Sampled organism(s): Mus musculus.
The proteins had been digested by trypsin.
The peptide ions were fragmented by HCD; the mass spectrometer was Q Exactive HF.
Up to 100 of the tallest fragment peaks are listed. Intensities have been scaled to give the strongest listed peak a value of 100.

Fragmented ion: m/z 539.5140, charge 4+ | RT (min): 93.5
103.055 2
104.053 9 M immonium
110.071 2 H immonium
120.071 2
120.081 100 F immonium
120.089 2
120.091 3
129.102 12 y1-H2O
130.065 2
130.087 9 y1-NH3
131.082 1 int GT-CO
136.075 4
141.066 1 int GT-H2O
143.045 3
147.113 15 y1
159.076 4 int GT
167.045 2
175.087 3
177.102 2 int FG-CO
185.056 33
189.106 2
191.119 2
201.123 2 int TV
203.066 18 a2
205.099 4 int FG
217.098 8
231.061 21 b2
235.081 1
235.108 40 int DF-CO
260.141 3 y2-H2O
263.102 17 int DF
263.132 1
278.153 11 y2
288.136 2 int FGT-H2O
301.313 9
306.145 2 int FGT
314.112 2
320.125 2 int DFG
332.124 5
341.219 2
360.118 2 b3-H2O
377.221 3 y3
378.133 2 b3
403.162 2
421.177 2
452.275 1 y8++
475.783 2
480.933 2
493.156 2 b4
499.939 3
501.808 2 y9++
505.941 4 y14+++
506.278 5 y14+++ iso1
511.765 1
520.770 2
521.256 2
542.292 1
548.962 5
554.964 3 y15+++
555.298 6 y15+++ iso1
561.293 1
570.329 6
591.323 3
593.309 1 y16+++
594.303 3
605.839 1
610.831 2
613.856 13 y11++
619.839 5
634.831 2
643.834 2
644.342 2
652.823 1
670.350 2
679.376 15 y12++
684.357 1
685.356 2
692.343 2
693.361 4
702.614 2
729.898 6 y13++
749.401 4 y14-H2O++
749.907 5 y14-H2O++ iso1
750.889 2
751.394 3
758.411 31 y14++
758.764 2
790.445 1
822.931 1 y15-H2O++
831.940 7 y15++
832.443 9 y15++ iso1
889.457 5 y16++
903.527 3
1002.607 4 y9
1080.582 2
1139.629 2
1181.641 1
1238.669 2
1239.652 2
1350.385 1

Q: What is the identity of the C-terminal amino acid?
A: Lysine, written K.

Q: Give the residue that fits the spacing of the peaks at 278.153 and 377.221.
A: Delta = 99.068; match: valine (V) (residue mass 99.068).

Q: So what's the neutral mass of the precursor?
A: The m/z less the proton mass (1.00728), all multiplied by 4, is 2154.027 Da.

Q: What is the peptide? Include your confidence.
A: DDFDFGTMSHVIRGTVVMK
P(correct): 0.99

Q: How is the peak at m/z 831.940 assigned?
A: The ion y15++ gives the peak at m/z 831.940; it corresponds to the last 15 residues (FGTMSHVIRGTVVMK), charge 2+.

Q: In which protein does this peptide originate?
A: NAD(P) transhydrogenase, mitochondrial (Nnt, Q61941), residues 412 to 430.

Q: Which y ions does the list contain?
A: y1, y2, y3, y8, y9, y11, y12, y13, y14, y15 and y16.